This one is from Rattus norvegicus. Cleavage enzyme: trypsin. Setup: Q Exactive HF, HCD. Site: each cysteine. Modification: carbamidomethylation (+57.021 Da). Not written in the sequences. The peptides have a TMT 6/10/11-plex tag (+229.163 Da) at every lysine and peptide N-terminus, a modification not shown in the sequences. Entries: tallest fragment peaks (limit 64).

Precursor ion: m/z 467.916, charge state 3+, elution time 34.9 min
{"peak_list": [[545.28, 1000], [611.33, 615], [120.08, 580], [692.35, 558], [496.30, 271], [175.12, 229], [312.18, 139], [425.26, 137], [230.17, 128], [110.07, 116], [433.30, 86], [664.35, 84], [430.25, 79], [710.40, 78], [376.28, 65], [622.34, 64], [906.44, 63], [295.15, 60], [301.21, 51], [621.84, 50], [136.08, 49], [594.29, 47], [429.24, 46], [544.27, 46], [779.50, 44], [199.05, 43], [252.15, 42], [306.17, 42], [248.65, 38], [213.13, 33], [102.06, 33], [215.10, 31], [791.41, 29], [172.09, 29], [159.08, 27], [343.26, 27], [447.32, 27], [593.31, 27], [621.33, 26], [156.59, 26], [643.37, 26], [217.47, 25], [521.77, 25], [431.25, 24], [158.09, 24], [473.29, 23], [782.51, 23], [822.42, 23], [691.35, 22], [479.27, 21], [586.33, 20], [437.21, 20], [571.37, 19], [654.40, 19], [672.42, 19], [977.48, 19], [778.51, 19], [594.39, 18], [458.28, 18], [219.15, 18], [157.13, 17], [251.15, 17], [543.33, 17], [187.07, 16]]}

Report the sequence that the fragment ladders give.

The precursor appears at m/z 467.916 with charge 3+; its neutral mass is 1400.726 Da.

Series: y; read from: C-terminus; start: water plus a proton (19.018):
y1 175.12: +156.10 = R
y2 312.18: +137.06 = H
y3 425.26: +113.08 = L/I
y4 496.30: +71.04 = A
y5 611.33: +115.03 = D
y6 710.40: +99.07 = V
From the last y ion to the whole peptide (MH+): 691.33 = an unread stretch

b series, N-terminal residue first, counted from a proton (1.007):
b1 301.21: +300.20 = A with the terminal +229.16
b2 430.25: +129.04 = E
b3 545.28: +115.03 = D
b4 692.35: +147.07 = F
b5 791.41: +99.06 = V
b6 906.44: +115.03 = D
b7 977.48: +71.04 = A
From the last b ion up to MH+ less water: 406.24 = an unread stretch

Peptide match AEDFVDALHR; calc. mass 1400.725 Da. The ladders do not distinguish L from I.

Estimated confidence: 99%
Fragment assignments: E immonium (102.06), H immonium (110.07), F immonium (120.08), y2++ (156.59), y1-NH3 (158.09), int(DA-CO) (159.08), y1 (175.12), int(DA) (187.07), y3++ (213.13), int(VD) (215.10), tag ion (230.17), y4++ (248.65), int(LH) (251.15), y2-NH3 (295.15), b1 (301.21), y5++ (306.17), y2 (312.18), y3 (425.26), y7++ (429.24), b2 (430.25), int(DALH) (437.21), y4-NH3 (479.27), y4 (496.30), b3 (545.28), y5-H2O (593.31), y5 (611.33), a4 (664.35), b4 (692.35), y6 (710.40), b5 (791.41), b6 (906.44), b7 (977.48)